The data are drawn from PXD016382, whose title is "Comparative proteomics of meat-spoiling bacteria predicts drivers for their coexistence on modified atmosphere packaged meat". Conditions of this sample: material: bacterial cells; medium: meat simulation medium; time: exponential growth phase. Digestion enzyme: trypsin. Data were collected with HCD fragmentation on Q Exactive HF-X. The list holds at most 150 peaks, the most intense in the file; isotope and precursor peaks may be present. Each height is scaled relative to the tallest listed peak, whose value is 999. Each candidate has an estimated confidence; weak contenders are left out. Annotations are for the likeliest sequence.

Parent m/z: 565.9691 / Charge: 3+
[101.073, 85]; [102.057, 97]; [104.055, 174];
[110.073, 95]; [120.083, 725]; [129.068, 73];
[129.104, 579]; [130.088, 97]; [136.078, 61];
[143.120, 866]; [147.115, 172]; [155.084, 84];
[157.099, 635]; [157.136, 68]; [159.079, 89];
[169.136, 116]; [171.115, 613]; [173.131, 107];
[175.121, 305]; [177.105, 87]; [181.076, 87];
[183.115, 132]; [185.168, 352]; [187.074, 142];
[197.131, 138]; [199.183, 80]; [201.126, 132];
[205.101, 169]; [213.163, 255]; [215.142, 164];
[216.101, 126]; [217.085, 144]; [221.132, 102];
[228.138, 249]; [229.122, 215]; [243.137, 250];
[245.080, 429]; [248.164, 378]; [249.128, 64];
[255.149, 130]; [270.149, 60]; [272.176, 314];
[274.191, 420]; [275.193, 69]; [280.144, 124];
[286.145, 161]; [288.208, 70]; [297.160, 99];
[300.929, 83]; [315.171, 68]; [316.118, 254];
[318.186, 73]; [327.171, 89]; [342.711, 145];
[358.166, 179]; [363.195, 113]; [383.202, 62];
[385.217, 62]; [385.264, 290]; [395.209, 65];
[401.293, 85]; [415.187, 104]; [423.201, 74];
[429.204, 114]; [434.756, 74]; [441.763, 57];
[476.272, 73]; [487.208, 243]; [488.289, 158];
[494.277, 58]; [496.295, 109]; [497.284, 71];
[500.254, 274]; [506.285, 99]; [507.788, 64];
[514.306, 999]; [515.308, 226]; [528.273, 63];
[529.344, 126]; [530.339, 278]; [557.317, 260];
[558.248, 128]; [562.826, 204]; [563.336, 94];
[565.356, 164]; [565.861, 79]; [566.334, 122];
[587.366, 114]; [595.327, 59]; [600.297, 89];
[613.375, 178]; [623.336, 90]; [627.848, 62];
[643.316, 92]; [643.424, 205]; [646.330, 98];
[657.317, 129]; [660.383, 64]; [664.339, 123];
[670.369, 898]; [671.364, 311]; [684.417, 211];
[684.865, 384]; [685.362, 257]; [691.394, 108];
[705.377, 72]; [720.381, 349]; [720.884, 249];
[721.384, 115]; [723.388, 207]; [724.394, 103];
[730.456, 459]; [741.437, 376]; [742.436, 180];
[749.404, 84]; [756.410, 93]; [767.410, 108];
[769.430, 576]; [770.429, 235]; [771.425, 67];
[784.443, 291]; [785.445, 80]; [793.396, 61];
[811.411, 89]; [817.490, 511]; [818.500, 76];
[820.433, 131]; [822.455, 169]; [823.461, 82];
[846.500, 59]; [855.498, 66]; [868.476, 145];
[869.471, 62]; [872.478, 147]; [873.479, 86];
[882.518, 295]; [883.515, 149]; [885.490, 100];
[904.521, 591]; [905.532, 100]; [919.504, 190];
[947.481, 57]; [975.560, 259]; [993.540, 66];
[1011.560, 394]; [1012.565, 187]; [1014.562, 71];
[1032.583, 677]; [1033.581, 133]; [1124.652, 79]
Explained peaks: y1 (175.121) | y2 (272.176) | y3 (385.264) | y4 (514.306) | y5 (613.375) | y7 (784.443) | y8 (885.490) | b6 (664.339) | b7 (811.411) | y2-NH3 (255.149) | y4-H2O (496.295) | y4-NH3 (497.284) | y7-NH3 (767.410) | b6-H2O (646.330) | b7-H2O (793.396) | immonium E (102.057) | immonium F (120.083) | y4 13C (515.308) | y7 13C (785.445)
Best hit: FKDTATFTNGVEIPR
Certainty: 0.99
Modified residues: none
Precursor error: +13.4 ppm
Explained intensity: 16%
Bonds covered: 8 of 14
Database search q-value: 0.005
Observed mass: 1694.885 Da
Probably co-isolated: VGASSSIELIR, 2+, precursor 566.33. Ions: b2 (157.099) | b3 (228.138) | y2 (288.208) | b4 (315.171) | y3 (401.293) | y4 (530.339) | y5 (643.424) | y6 (730.456) | y7 (817.490) | y8 (904.521) | y9 (975.560) | y10 (1032.583)